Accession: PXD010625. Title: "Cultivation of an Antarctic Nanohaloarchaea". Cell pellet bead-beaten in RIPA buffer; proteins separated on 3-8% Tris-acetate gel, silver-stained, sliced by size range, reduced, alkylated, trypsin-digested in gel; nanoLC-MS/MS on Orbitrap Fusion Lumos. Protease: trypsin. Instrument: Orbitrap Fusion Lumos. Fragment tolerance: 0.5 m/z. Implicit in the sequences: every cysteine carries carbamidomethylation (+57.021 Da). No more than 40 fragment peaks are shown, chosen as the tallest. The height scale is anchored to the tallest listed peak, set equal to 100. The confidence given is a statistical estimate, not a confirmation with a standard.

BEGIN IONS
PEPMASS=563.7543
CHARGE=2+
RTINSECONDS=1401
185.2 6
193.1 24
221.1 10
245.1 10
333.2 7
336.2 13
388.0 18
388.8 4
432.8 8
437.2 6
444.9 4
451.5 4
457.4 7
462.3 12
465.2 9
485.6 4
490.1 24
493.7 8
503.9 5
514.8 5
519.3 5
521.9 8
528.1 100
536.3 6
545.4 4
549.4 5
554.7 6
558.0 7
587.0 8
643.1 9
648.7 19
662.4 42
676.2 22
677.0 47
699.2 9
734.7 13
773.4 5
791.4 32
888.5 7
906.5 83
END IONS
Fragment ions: y(3) +ASR (333.2) | y(4) +E (462.3) | y(6) +VT (662.4) | y(7) +E (791.4) | y(8) +D (906.5) | b(2) +GY (221.1) | b(3) +D (336.2) | b(4) +E (465.2) | y(2)-NH3 (245.1) | y(5)-H2O (545.4) | y(7)-H2O (773.4) | y(8)-H2O (888.5) | a(2) (193.1) | a(4) (437.2) | a(5) (536.3)
Suggested sequence: GYDEVTEASR [99%]
Mods: none | Chemical formula: C46H71N13O20 | Theoretical neutral mass: 1125.4938 Da | Share of listed intensity explained: 43% | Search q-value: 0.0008 | Measured neutral mass: 1125.494 Da | Residues the ladder does not order: G1-Y2, V5-T6, A8-R10